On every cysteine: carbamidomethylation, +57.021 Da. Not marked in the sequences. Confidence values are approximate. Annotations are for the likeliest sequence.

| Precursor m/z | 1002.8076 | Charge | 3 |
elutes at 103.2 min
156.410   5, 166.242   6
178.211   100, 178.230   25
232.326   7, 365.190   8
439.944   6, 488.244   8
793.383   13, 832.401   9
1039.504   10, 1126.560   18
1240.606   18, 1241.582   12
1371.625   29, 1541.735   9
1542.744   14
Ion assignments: internal-SSK[GG]A 488.244, y6+ 793.383, y8+ 1039.504, y9+ 1126.560, y10+ 1240.606, y11+ 1371.625, y13+ 1541.735, y13+ isotope 1542.744
Match: [Gln->pyro-Glu]-QVHPDTGISSK[GG]AM[Oxidation]GIMNSFVNDIFER
Estimated probability: 0.60
Alternatives: none of these 0.40
Neutral mass: 3005.401 Da

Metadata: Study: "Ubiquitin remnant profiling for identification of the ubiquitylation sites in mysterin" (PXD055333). Sample from Homo sapiens. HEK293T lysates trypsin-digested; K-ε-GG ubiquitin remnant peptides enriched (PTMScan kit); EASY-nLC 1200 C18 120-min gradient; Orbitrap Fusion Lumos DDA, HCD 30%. Recorded for this sample: strain: HEK293T; material: cells; genotype: mysterin RZ finger mutant (H4509A) overexpression; extract: K-ε-GG ubiquitin remnant peptide enrichment. The peptides come from proteins digested with trypsin. Mass spectrometer Orbitrap Fusion Lumos, fragmentation HCD.